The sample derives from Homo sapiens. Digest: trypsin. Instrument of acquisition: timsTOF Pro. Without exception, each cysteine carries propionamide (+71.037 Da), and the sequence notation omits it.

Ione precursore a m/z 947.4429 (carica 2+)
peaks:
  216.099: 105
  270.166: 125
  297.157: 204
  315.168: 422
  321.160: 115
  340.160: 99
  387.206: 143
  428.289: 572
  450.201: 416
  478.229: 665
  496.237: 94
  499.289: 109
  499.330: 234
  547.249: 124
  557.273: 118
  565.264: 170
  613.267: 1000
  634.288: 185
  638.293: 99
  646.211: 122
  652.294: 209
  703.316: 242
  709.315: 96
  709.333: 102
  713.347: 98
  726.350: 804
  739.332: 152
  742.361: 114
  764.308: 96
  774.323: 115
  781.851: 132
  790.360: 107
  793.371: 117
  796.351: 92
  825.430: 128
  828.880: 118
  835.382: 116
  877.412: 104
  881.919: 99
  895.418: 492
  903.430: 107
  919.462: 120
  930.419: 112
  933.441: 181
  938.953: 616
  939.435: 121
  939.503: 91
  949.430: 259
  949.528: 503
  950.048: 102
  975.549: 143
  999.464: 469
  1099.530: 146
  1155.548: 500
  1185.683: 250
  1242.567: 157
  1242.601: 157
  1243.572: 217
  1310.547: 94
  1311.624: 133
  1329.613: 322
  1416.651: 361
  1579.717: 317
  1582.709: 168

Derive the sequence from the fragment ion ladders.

Precursor m/z = 947.4429, charge = 2+, neutral mass = 1892.871 Da.

y series, reading in from the C-terminus, initial value water plus a proton (19.018):
y2 321.160: +302.142 = a gap that may be C(+71.04) + K (this step gives no order)
y3 450.201: +129.041 = E
y4 613.267: +163.066 = Y
y5 726.350: +113.083 = L/I
y6 825.430: +99.080 = V
y7 999.464: +174.034 = C(+71.04)
y(n) 1155.548: +156.084 = a gap that may be R, or G + V (this step gives no order)
y(n) 1329.613: +174.065 = a gap consistent with C(+71.04), or S + S
y(n) 1416.651: +87.038 = S
y(n) 1579.717: +163.066 = Y
Spacing between the final y ion and MH+: 314.16 = a gap that may be K + W (this step gives no order)

b series, N-terminal residue first, counted from a proton (1.007):
b2 216.099: +215.092 = a gap that may be N + T, or Q + S (this step gives no order)
b3 315.168: +99.069 = V
b4 478.229: +163.061 = Y
b5 565.264: +87.035 = S
b6 652.294: +87.030 = S
b7 739.332: +87.038 = S
b8 796.351: +57.019 = G
b9 895.418: +99.067 = V

Combined: [gap 215.092]VYSSSGVCVLYE[gap 302.142]. These steps give only the mass of each gap. Mass does not tell L from I, so L stands for either.

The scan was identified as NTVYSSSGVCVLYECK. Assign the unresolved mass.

215.092: NT, 215.091 by calculation
302.142: C(pam)K, 302.141 by calculation
Whole peptide: calculated 1892.865 Da, measured 1892.871.

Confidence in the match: very high
Identified fragments: y_2 321.160, y_3 450.201, y_4 613.267, y_5 726.350, y_6 825.430, y_7 999.464, y_9 1155.548, y_10 1242.601, y_11 1329.613, y_12 1416.651, y_13 1579.717, y_13++ 790.360, b_2 216.099, b_3 315.168, b_4 478.229, b_5 565.264, b_6 652.294, b_7 739.332, b_8 796.351, b_9 895.418, y_5-NH3 709.315, y_11-H2O 1311.624, y_13-NH3++ 781.851, y_15-NH3++ 881.919, b_3-H2O 297.157, b_5-H2O 547.249, b_6-H2O 634.288, b_9-H2O 877.412, internal-CVL 387.206